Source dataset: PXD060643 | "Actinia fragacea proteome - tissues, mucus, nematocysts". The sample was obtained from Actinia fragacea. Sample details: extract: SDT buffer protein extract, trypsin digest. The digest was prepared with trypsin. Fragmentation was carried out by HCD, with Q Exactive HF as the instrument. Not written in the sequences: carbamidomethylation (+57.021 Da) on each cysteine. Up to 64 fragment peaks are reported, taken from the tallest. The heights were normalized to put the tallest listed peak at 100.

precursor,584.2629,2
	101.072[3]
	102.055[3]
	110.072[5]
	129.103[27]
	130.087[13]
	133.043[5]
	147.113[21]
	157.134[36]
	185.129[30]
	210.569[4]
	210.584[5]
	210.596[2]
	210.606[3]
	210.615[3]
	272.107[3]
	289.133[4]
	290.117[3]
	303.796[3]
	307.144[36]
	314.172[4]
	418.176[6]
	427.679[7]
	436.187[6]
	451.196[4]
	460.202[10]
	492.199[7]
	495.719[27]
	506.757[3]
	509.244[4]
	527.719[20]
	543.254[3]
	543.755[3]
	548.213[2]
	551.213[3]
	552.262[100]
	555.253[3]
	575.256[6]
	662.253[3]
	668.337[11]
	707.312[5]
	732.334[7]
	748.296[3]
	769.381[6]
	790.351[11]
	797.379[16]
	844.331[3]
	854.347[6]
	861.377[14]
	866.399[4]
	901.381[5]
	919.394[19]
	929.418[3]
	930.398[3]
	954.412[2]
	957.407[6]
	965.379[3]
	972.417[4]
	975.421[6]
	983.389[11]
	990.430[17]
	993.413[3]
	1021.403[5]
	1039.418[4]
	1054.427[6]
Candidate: LAEM[Oxidation]RDECK
Certainty: confident, 99%
PTMs: oxidation on M4
Elemental formula: C45H78N14O18S2
Precursor mass error: +4.5 ppm
Share of listed intensity explained: 84%
Neutral mass: 1166.511 Da
Order taken from the database: none
Fragment annotation: Imm-E = 102.055, y1-H2O = 129.103, y1-NH3 = 130.087, Imm-C(cam) = 133.043, y1 = 147.113, a2 = 157.134, b2 = 185.129, y2-H2O = 289.133, y2-NH3 = 290.117, y2 = 307.144, b3 = 314.172, y3-H2O = 418.176, y6++ = 427.679, y3 = 436.187, y7-CH4SO++ = 460.202, y7++ = 492.199, y8-CH4SO++ = 495.719, y8++ = 527.719, internal EM[Oxidation]RD = 548.213, y4 = 551.213, prec-CH4SO++ = 552.262, prec-H2O++ = 575.256, b6-CH4SO = 668.337, y5 = 707.312, b6 = 732.334, y6-CH4SO = 790.351, b7-CH4SO = 797.379, y6 = 854.347, b7 = 861.377, y7-CH4SO = 919.394, b8-CH4SO = 957.407, y7-H2O = 965.379, y7 = 983.389, y8-CH4SO = 990.430, a8 = 993.413, b8 = 1021.403, y8 = 1054.427